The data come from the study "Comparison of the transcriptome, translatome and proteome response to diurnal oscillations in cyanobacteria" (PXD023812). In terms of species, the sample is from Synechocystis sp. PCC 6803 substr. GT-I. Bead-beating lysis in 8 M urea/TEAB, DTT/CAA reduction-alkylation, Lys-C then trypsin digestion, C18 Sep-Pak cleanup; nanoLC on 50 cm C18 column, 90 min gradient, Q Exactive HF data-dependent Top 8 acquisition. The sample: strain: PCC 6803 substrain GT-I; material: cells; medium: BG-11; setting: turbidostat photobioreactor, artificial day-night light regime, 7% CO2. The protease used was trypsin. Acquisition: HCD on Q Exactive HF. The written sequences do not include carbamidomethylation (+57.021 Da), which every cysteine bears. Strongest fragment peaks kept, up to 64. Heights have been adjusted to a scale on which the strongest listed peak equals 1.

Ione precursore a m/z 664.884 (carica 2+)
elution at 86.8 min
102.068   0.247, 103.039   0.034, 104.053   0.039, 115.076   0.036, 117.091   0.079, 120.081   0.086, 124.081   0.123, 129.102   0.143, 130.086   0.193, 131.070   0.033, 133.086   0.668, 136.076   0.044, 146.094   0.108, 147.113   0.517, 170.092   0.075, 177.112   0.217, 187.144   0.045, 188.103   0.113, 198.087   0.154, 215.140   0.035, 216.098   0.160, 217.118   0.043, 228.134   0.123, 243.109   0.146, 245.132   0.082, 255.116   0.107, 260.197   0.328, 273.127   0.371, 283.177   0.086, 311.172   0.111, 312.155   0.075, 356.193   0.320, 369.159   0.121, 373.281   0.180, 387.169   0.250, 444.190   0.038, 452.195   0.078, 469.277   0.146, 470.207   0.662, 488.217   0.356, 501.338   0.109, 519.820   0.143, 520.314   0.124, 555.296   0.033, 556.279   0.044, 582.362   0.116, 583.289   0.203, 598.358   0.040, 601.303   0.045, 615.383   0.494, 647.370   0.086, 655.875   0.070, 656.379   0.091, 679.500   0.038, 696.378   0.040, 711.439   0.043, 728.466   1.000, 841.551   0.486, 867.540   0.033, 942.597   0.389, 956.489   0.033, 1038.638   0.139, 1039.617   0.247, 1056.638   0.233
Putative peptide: [+27.9949]-MLNTLLNQILK [0.80] / other [0.20]
Interpreted peaks: 147.113: y1 +K, 260.197: y2 +L, 373.281: y3 +I, 501.338: y4 +Q, 615.383: y5 +N, 728.466: y6 +L, 841.551: y7 +L, 942.597: y8 +T, 1056.638: y9 +N, 273.127: b2 +[+27.9949]-ML, 387.169: b3 +N, 488.217: b4 +T, 601.303: b5 +L, 956.489: b8 +LNQ, 129.102: y1-H2O, 130.086: y1-NH3, 598.358: y5-NH3, 711.439: y6-NH3, 1038.638: y9-H2O, 1039.617: y9-NH3, 519.820: y9-H2O++, 520.314: y9-NH3++, 255.116: b2-H2O, 369.159: b3-H2O, 470.207: b4-H2O, 583.289: b5-H2O, 696.378: b6-H2O, 245.132: a2, 655.875: precursor-H2O++, 187.144: internal-TL-CO, 188.103: internal-NT-CO, 198.087: internal-NT-H2O, 215.140: internal-TL, 216.098: internal-NT, 228.134: internal-LN, 243.109: internal-NQ, 356.193: internal-LNQ, 469.277: internal-LLNQ, 104.053: imm(M), 656.379: precursor-H2O++ M+1